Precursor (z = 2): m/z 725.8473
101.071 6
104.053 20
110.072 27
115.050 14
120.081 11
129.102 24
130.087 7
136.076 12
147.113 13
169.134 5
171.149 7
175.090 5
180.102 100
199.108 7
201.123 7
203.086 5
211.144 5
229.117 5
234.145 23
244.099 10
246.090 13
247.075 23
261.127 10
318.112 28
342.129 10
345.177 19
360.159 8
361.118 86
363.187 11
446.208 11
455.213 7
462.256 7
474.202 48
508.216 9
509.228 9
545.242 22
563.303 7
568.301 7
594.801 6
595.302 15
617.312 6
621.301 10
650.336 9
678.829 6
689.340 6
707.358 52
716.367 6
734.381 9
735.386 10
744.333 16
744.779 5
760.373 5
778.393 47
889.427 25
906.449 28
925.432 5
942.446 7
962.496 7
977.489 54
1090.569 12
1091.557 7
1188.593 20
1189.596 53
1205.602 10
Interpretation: [Carbamyl]-AMDLAQAGSTVESK
How sure: almost certain, 99%
Mods: carbamylation on the N-terminus
Elemental formula: C58H99N17O24S
Monoisotopic mass: 1449.6770 Da
Share of listed intensity explained: 58%
Backbone bonds with an ion: 13 of 13
From protein: RRP12-like protein (RRP12, Q5JTH9)
Residues: 600-613
Species: Homo sapiens
Residues the ladder does not order: none
Marked peaks:
m/z 101.071: Q immonium
m/z 104.053: M immonium
m/z 115.050: b1
m/z 129.102: y1-H2O
m/z 130.087: y1-NH3
m/z 147.113: y1
m/z 201.123: internal TV
m/z 229.117: internal DL
m/z 234.145: y2
m/z 246.090: b2
m/z 247.075: internal MD
m/z 345.177: y3-H2O
m/z 360.159: internal MDL
m/z 361.118: b3
m/z 363.187: y3
m/z 446.208: a4
m/z 462.256: y4
m/z 474.202: b4
m/z 545.242: b5
m/z 563.303: y5
m/z 650.336: y6
m/z 689.340: y7-H2O
m/z 707.358: y7
m/z 744.333: b7
m/z 778.393: y8
m/z 889.427: y9-NH3
m/z 906.449: y9
m/z 977.489: y10
m/z 1090.569: y11
m/z 1205.602: y12

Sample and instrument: The analysed material came from Homo sapiens. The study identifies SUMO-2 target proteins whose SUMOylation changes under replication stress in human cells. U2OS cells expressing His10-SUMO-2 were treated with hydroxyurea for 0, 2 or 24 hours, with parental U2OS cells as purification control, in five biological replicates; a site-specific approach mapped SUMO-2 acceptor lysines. Recorded for this sample: strain: U2OS; treatment: hydroxyurea; time: 24 h; extract: His10-SUMO-2 conjugate purification (denaturing). Proteolysis was carried out with trypsin. The data were collected using HCD fragmentation.